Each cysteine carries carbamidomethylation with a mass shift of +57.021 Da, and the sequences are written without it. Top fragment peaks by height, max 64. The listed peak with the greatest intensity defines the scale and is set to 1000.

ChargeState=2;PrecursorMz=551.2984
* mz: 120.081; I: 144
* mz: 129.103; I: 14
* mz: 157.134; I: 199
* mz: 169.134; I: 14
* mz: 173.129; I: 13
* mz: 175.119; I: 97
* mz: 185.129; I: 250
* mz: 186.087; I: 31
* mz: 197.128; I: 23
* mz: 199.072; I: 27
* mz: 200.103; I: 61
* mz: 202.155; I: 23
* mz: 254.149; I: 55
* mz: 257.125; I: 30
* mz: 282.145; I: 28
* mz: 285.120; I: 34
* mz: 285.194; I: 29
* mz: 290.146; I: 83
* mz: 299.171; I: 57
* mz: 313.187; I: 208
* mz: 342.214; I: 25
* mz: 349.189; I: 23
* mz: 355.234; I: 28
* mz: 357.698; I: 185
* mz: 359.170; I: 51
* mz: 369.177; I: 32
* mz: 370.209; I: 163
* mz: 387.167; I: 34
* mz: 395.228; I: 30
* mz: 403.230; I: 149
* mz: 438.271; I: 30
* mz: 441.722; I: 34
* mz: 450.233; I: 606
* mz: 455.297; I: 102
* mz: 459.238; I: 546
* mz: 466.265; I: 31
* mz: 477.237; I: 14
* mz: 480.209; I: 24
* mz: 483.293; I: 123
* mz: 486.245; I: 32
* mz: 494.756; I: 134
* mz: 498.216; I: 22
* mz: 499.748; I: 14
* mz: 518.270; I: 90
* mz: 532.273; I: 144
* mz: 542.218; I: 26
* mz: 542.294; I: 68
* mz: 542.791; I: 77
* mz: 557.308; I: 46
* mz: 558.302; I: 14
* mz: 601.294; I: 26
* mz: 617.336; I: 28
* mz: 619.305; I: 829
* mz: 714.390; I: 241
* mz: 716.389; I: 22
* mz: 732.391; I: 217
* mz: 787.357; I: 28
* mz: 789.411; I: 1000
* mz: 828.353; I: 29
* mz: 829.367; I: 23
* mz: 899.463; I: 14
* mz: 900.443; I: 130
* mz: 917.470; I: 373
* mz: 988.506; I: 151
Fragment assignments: 157.134 -> a2 | 175.119 -> y1 | 185.129 -> b2 | 186.087 -> internal QG | 200.103 -> internal AQ | 257.125 -> internal AQG | 285.194 -> a3 | 290.146 -> y2 | 299.171 -> internal QGI | 313.187 -> b3 | 342.214 -> a4 | 370.209 -> b4 | 403.230 -> y3 | 450.233 -> y8-H2O²⁺ | 455.297 -> a5 | 459.238 -> y8²⁺ | 466.265 -> b5-NH3 | 483.293 -> b5 | 486.245 -> y9-NH3²⁺ | 494.756 -> y9²⁺ | 532.273 -> y4 | 542.294 -> parent-H2O²⁺ | 542.791 -> parent-NH3²⁺ | 601.294 -> y5-H2O | 619.305 -> y5 | 732.391 -> y6 | 789.411 -> y7 | 899.463 -> y8-H2O | 900.443 -> y8-NH3 | 917.470 -> y8 | 988.506 -> y9
Peptide: LAQGISQ[+0.9840]LDR
Assignment confidence: 0.99
Lower-ranked matches: none found
Formula: C46H80N14O17
Precursor error: -0.3 ppm
Share of listed intensity explained: 81%
Species: Homo sapiens
Order not fixed by the main ion series: none

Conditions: organism=Homo sapiens. Protease: trypsin. For these spectra the fragmentation method was HCD.